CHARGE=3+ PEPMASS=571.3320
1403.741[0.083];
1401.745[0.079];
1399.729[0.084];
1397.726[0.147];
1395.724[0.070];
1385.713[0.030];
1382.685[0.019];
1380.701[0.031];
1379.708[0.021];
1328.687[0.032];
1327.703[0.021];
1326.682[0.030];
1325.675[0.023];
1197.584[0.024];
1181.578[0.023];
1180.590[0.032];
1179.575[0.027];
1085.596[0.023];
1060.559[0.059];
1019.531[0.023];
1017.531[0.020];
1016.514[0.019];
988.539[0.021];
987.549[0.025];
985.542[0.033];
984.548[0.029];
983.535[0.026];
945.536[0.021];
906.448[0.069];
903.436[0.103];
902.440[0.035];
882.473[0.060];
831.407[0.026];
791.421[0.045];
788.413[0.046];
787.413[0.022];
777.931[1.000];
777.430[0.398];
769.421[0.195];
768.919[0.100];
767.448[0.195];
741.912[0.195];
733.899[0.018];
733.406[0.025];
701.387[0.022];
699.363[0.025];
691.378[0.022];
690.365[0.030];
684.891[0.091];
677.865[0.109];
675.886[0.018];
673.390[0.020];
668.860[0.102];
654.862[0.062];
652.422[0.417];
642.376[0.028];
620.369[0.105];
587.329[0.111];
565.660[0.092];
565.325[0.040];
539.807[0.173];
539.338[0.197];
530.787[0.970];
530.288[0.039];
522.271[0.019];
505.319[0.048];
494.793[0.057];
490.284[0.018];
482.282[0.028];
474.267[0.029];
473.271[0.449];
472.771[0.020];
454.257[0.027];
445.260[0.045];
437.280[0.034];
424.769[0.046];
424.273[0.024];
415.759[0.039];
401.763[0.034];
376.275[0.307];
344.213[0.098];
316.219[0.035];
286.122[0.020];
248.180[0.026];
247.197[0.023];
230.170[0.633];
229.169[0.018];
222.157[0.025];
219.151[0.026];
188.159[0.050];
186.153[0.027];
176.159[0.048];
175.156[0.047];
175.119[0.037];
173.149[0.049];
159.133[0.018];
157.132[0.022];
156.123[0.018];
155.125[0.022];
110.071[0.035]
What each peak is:
| m/z | ion |
|---|---|
| 376.275 | y1 +K[TMT6plex] |
| 539.338 | y2 +Y |
| 652.422 | y3 +L |
| 767.448 | y4 +D |
| 882.473 | y5 +D |
| 620.369 | y6++ +K[TMT6plex] |
| 684.891 | y7++ +E |
| 344.213 | b1 +[TMT6plex]-N |
| 415.759 | b3++ +EK[TMT6plex] |
| 945.536 | b4 +D |
| 473.271 | b4++ |
| 1060.559 | b5 +D |
| 530.787 | b5++ |
| 587.329 | b6++ +L |
| 668.860 | b7++ +Y |
| 675.886 | y7-H2O++ |
| 522.271 | b5-NH3++ |
| 316.219 | a1 |
| 445.260 | a2 |
| 565.325 | p-H2O+++ |
| 565.660 | p-NH3+++ |
| 230.170 | cleaved tag |
Call: [TMT6plex]-NEK[TMT6plex]DDLYK[TMT6plex]
P(correct): 0.99
Modified residues: a TMT 6/10/11-plex tag on the N-terminus, a TMT 6/10/11-plex tag on K3 and a TMT 6/10/11-plex tag on K8 | Theoretical neutral mass: 1710.9761 Da | Precursor error: -1.1 ppm | Order not fixed by the main ion series: none

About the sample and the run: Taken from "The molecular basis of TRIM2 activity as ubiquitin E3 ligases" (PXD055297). Species in the dataset: Homo sapiens and Mus musculus. Sample conditions: method: TMT isobaric labelling, high pH reversed-phase fractionation, nanoLC-MS/MS DDA; fraction: fraction 10. Enzyme used for proteolysis: trypsin. Ion dissociation was performed by HCD.